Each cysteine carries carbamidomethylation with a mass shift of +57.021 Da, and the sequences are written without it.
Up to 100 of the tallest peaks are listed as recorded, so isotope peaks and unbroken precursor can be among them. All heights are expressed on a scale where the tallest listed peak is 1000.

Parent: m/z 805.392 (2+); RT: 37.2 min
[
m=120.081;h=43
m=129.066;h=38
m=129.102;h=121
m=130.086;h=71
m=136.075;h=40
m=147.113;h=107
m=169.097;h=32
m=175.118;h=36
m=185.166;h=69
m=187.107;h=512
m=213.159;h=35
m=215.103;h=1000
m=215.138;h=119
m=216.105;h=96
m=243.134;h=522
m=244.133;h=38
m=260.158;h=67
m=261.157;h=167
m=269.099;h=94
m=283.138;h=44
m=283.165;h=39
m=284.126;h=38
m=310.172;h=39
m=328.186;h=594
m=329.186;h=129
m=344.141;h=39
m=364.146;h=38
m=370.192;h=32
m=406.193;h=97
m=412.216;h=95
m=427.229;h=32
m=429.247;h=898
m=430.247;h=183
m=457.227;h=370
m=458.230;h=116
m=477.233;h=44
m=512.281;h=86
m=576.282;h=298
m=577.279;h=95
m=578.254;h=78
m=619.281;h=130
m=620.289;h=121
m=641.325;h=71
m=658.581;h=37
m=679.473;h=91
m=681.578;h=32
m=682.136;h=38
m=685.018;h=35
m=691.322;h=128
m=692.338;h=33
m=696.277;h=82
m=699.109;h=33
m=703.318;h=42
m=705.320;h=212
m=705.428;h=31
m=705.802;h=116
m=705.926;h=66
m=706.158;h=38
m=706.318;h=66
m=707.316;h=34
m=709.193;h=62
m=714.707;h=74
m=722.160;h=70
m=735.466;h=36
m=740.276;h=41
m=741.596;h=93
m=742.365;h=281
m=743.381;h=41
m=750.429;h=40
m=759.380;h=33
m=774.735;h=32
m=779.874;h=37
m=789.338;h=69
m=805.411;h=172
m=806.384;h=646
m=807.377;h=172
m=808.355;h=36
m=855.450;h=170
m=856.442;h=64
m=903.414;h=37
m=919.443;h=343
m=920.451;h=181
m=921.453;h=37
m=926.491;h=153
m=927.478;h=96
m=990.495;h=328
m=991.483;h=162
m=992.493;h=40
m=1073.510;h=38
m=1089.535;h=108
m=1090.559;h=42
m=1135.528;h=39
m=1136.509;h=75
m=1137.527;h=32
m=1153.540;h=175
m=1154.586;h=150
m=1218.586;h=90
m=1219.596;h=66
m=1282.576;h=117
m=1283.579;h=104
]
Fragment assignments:
  215.103 b2+
  429.247 y4+
  328.186 b3+
  243.134 int. IE
  187.107 a2+
  457.227 b4+
  919.443 y8+
  990.495 y9+
  576.282 y5+
  705.320 y6+
  430.247 y4+ 13C
  920.451 y8+ 13C
  1153.540 y10+
  855.450 y8-CH4SO+
  261.157 y2+
  926.491 y9-CH4SO+
  329.186 b3+ 13C
  691.322 b6+
  129.102 y1-H2O+
  215.138 int. LT
  1282.576 y11+
  458.230 b4+ 13C
  147.113 y1+
  1283.579 y11+ 13C
  406.193 int. IEY
  216.105 b2+ 13C
  412.216 y4-NH3+
  512.281 y5-CH4SO+
  1136.509 y10-NH3+
  641.325 y6-CH4SO+
  130.086 y1-NH3+
  789.338 y7-NH3+
  185.166 int. VI-CO
  477.233 int. IEYA
  283.138 int. PAN
  136.075 immonium Y
  1135.528 y10-H2O+
  310.172 b3-H2O+
  244.133 y2-NH3+
  921.453 y8+ 13C2
  213.159 int. VI
  169.097 int. PA
Possible identities:
#1 DVIEYALTEM[+15.9949]PANK [almost certain]
Modified residues: oxidation on M10
Molecular formula: C70H112N16O25S
Calculated monoisotopic mass: 1608.7705 Da
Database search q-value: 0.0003
Neutral mass: 1608.769 Da
Order taken from the database: D1-V2, L7-T8, P11-A12

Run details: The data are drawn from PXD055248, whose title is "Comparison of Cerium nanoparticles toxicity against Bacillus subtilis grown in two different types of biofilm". Source species: Bacillus subtilis. Sample conditions: strain: NCIB3610. The peptides result from digestion with trypsin. MS/MS acquired on Q Exactive.